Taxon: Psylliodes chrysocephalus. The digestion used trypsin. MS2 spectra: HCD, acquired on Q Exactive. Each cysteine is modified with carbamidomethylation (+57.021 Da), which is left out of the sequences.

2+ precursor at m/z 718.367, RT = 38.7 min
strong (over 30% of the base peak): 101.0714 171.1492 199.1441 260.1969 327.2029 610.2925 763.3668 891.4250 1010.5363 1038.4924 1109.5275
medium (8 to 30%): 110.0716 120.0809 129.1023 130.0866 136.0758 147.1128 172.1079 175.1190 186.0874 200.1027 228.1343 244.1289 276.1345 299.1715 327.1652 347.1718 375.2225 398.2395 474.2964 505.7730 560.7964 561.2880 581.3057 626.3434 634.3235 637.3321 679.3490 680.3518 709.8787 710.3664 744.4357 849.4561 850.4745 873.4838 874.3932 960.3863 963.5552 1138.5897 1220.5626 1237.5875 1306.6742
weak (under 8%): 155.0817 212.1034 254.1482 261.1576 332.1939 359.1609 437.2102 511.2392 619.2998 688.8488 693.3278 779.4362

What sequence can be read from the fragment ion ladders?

Converting the precursor at m/z 718.367 (2+) to neutral mass gives 1434.719 Da.

Reading from the C-terminal end, the y series starts at water plus a proton (19.018):
y1 147.1128: +128.0950 = K
y2 260.1969: +113.0841 = L/I
y3 375.2225: +115.0256 = D
y4 474.2964: +99.0739 = V
y5 634.3235: +160.0271 = C(+57.02)
y6 763.3668: +129.0433 = E
y7 891.4250: +128.0582 = Q
y8 1038.4924: +147.0674 = F
y9 1109.5275: +71.0351 = A
y10 1237.5875: +128.0600 = Q
From the last y ion up to MH+: 198.14 = perhaps V + V

b series from the N-terminal end, starting value H+ (1.007):
b2 199.1441: +198.1368 = perhaps V + V
b3 327.2029: +128.0588 = Q
b4 398.2395: +71.0366 = A

These steps get as far as (198.1368 Da)QAFQECVDLK, leaving the gaps open. L stands for leucine or isoleucine, which have the same mass.

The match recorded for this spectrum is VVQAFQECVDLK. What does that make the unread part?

The gap of 198.1368 is VV, calculated 198.137.
The whole peptide comes to 1434.718 Da, against 1434.719 measured.

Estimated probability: 99%
Peak annotations:
101.0714,imm(Q)
120.0809,imm(F)
129.1023,y1-H2O
130.0866,y1-NH3
147.1128,y1
171.1492,a2
172.1079,int(QA-CO)
199.1441,b2
200.1027,int(QA)
228.1343,int(VQ)
260.1969,y2
276.1345,int(FQ)
299.1715,int(VQA)
327.2029,b3
347.1718,int(QAF)
375.2225,y3
398.2395,b4
437.2102,y7-H2O++
474.2964,y4
511.2392,y8-NH3++
610.2925,y10-H2O++
619.2998,y10++
634.3235,y5
763.3668,y6
874.3932,y7-NH3
891.4250,y7
1038.4924,y8
1109.5275,y9
1220.5626,y10-NH3
1237.5875,y10